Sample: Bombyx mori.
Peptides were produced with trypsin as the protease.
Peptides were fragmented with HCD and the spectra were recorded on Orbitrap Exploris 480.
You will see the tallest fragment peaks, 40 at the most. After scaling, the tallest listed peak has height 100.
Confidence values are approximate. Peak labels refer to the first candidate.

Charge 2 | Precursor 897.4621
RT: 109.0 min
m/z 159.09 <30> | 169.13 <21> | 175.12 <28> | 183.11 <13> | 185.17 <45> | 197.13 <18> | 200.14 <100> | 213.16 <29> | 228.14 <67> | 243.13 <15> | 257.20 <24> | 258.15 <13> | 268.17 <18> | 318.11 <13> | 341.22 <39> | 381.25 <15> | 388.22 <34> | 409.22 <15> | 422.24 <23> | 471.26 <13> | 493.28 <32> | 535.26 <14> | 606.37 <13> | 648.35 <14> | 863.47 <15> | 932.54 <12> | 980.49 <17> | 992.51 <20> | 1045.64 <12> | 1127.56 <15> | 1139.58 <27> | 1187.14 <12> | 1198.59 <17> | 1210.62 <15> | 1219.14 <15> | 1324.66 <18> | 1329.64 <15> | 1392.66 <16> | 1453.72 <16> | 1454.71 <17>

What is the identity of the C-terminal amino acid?
Lysine, symbol K.

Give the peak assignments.
422.24 → y3+ +FQK
493.28 → y4+ +A
606.37 → y5+ +I
863.47 → y7+ +EQ
992.51 → y8+ +E
1139.58 → y9+ +F
1210.62 → y10+ +A
1324.66 → y11+ +N
1453.72 → y12+ +E
228.14 → b2+ +NL
341.22 → b3+ +L
258.15 → y2-NH3+
200.14 → a2+
243.13 → internal LE
1454.71 → y12+ M+1

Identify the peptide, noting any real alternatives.
NLLENAFEEQIAFQK (very high)